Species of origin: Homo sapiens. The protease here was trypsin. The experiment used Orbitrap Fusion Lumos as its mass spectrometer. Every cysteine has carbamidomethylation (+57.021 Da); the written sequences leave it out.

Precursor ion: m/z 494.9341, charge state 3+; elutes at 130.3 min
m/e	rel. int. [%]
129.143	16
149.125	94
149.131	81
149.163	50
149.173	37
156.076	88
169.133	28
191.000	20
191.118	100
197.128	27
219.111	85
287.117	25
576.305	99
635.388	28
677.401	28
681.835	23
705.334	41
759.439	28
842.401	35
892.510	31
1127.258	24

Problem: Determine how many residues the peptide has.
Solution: 13 residues.

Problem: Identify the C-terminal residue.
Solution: Histidine (H)

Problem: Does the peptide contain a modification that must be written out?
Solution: Nope.

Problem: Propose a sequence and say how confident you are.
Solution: FALPVLHGFITMH
How sure: high

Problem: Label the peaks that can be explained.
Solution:
| m/z | ion |
|---|---|
| 191.12 | a2 |
| 576.31 | y10 2+ |
| 156.08 | y1 |
| 219.11 | b2 |
| 705.33 | y6 |
| 842.40 | y7 |
| 169.13 | int PV-CO |
| 197.13 | int PV |
| 287.12 | y2 |

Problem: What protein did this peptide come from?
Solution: Phosphatidylinositol-3-phosphatase SAC1 (SACM1L, Q9NTJ5), residues 185 to 197.

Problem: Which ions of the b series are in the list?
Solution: b2.

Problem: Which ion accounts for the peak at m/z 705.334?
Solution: At m/z 705.334: y6, corresponding to the last 6 residues (GFITMH), charge 1+.

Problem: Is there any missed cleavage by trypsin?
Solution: The peptide contains none.